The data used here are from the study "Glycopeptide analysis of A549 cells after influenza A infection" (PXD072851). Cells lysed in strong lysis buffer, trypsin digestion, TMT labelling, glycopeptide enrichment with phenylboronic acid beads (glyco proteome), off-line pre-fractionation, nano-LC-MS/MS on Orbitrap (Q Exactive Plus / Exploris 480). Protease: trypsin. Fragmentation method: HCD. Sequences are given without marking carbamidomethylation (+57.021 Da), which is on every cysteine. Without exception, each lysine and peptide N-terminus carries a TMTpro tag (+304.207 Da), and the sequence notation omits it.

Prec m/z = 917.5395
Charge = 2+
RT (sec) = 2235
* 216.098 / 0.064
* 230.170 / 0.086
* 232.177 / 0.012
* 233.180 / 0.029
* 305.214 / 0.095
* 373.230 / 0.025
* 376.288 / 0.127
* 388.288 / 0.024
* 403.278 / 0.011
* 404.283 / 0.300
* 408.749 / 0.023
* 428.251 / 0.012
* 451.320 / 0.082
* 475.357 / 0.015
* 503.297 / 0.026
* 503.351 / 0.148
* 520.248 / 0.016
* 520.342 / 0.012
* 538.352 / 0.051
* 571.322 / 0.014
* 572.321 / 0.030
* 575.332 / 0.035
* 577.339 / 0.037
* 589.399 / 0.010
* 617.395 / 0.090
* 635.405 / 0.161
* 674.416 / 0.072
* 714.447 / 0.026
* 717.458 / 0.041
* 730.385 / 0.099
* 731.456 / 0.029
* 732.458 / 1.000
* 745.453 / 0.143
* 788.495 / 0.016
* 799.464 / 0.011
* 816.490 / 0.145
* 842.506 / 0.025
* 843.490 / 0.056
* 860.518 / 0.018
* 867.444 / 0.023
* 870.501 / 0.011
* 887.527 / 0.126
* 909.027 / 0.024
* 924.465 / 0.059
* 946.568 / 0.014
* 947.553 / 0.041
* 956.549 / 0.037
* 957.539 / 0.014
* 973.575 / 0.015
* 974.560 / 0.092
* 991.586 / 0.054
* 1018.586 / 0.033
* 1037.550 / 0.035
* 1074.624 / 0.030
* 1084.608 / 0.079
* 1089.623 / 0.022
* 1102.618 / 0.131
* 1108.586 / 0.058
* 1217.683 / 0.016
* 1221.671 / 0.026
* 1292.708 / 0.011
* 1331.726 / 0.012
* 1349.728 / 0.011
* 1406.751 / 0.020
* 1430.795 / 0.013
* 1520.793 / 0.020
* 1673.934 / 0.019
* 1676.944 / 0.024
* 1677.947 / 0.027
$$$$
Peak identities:
m/z 216.098: int. SQ
m/z 305.214: intact tag
m/z 376.288: a1
m/z 404.283: b1
m/z 451.320: y1
m/z 475.357: a2
m/z 503.351: b2
m/z 520.342: y2-H2O
m/z 538.352: y2
m/z 572.321: y9-NH3^2+
m/z 589.399: a3
m/z 617.395: b3
m/z 635.405: y3
m/z 674.416: b4
m/z 714.447: y4-H2O
m/z 717.458: a5
m/z 732.458: y4
m/z 745.453: b5
m/z 788.495: a6
m/z 799.464: b6-NH3
m/z 816.490: b6
m/z 842.506: y5-H2O
m/z 843.490: y5-NH3
m/z 860.518: y5
m/z 870.501: b7-NH3
m/z 887.527: b7
m/z 909.027: p-NH3^2+
m/z 946.568: a8
m/z 947.553: y6
m/z 956.549: b8-H2O
m/z 957.539: b8-NH3
m/z 974.560: b8
m/z 1018.586: y7
m/z 1074.624: a9
m/z 1084.608: b9-H2O
m/z 1089.623: y8
m/z 1102.618: b9
m/z 1217.683: y10
m/z 1331.726: y11
m/z 1430.795: y12
Possible identities:
* VVNGAAASQPPSK [99%]
Mods: only the fixed ones | Theoretical neutral mass: 1833.0605 Da | Error: +2.1 ppm | Intensity explained: 80% | Cleavages seen: 12 of 12 | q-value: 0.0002 | Source protein: Splicing factor 3B subunit 1 (SF3B1, O75533) | Organism: Homo sapiens | Order not fixed by the main ion series: none